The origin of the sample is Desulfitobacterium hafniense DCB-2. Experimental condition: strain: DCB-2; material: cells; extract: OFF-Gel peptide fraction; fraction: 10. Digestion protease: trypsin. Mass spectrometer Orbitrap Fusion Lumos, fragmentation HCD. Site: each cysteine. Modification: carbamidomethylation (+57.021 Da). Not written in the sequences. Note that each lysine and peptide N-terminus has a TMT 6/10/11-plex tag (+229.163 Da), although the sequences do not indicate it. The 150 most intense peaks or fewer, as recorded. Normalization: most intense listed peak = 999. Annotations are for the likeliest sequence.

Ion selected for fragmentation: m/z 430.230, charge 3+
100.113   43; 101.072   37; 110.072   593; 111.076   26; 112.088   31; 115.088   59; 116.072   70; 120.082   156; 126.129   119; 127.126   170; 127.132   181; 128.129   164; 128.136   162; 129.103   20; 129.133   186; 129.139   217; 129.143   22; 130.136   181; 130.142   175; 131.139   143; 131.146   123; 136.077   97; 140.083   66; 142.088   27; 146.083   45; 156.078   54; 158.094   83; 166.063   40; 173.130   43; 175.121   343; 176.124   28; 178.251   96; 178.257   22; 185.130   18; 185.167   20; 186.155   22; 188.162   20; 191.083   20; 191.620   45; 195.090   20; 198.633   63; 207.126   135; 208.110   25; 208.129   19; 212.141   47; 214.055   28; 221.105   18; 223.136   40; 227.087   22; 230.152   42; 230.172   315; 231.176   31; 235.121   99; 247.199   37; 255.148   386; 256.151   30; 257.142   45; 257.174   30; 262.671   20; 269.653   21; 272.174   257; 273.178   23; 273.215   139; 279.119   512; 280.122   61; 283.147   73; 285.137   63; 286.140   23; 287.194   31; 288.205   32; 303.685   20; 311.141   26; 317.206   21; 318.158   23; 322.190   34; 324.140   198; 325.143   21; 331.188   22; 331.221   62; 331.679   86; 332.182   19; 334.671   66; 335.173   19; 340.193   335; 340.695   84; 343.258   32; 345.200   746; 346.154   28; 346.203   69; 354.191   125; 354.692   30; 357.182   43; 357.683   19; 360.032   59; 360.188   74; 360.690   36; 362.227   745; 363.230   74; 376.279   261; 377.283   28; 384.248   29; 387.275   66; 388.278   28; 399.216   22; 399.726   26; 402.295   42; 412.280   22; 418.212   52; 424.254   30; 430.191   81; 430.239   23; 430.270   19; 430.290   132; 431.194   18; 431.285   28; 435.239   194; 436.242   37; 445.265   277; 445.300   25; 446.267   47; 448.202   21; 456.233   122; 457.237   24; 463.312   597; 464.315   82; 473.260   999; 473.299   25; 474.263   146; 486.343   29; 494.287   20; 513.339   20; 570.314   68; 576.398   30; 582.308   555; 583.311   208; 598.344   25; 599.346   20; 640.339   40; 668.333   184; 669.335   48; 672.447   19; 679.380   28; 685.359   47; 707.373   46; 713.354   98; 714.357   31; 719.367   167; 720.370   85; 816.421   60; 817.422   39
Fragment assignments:
- imm Q, 101.072
- imm H, 110.072
- imm H isotope, 111.076
- imm R-NH3, 112.088
- imm F, 120.082
- reporter, 126.129
- reporter, 127.126
- reporter, 127.132
- reporter, 128.129
- reporter, 128.136
- reporter, 129.133
- reporter, 129.139
- reporter, 129.143
- reporter, 130.136
- reporter, 130.142
- reporter, 131.139
- reporter, 131.146
- imm Y, 136.077
- y1-NH3, 158.094
- y1, 175.121
- y1 isotope, 176.124
- internal-PH-CO, 207.126
- internal-PH-CO isotope, 208.129
- whole tag, 230.172
- whole tag isotope, 231.176
- internal-PH, 235.121
- y2-NH3, 255.148
- y2-NH3 isotope, 256.151
- internal-HF-CO, 257.142
- y2, 272.174
- y2 isotope, 273.178
- y4-NH3++, 283.147
- internal-HF, 285.137
- internal-HF isotope, 286.140
- internal-FY, 311.141
- a1, 317.206
- b1, 345.200
- b1 isotope, 346.203
- b4++, 354.191
- b4++ isotope, 354.692
- y5++, 360.188
- y5++ isotope, 360.690
- y3-NH3, 418.212
- y3, 435.239
- y3 isotope, 436.242
- a2, 445.265
- a2 isotope, 446.267
- internal-HFY, 448.202
- b2-NH3, 456.233
- b2-NH3 isotope, 457.237
- b2, 473.260
- b2 isotope, 474.263
- b3, 570.314
- y4, 582.308
- y4 isotope, 583.311
- a4, 679.380
- b4, 707.373
- y5, 719.367
- y5 isotope, 720.370
- y6, 816.421
- y6 isotope, 817.422
Likeliest peptide: DQPHFYPR, probability 99%
Modified residues: only the fixed ones
Formula: C57[13C]4H86N15[15N]O15
Calculated monoisotopic mass: 1287.6563 Da
Explained intensity: 60%
From protein: 5-methylthioadenosine/S-adenosylhomocysteine deaminase (mtaD, B8FRL9)
Observed mass: 1287.668 Da
Residues whose order the peaks leave open: none